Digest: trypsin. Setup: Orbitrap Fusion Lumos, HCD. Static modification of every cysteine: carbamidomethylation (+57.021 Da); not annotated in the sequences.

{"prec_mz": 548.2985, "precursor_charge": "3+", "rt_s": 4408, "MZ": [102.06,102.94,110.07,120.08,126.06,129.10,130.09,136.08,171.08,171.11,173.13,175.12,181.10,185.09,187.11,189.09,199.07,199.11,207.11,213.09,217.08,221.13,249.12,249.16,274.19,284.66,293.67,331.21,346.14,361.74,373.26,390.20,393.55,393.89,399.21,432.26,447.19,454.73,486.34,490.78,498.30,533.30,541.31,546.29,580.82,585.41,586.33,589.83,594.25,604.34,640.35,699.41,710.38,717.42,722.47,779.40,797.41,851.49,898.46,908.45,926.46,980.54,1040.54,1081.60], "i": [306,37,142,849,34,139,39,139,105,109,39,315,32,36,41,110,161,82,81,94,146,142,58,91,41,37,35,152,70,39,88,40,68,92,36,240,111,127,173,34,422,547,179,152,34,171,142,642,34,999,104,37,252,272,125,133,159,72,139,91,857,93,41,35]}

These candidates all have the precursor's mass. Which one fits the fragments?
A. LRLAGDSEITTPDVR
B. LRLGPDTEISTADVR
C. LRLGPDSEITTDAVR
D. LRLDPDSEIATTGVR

D, sequence LRLDPDSEIATTGVR. Matching b and y ions: 2 for A, 2 for B, 2 for C and 12 for D.

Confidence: very strong
Annotation: Imm-E 102.06; y1 175.12; DP-CO internal 185.09; DP internal 213.09; y2 274.19; y6-H2O^2+ 293.67; y3 331.21; b7-H2O^2+ 390.20; b7^2+ 399.21; y4 432.26; b8-H2O^2+ 454.73; b4 498.30; y5 533.30; y6-H2O 586.33; y6 604.34; y7-H2O 699.41; b6 710.38; y7 717.42; b7-H2O 779.40; b7 797.41; a8 898.46; b8-H2O 908.45; b8 926.46
Probable co-eluting peptide: ESFTPTEEHVLVVR, charge 3, m/z 548.29; its peaks: b2 217.08; y3 373.26; y4 486.34; y5 585.41; y6 722.47; y9 1081.60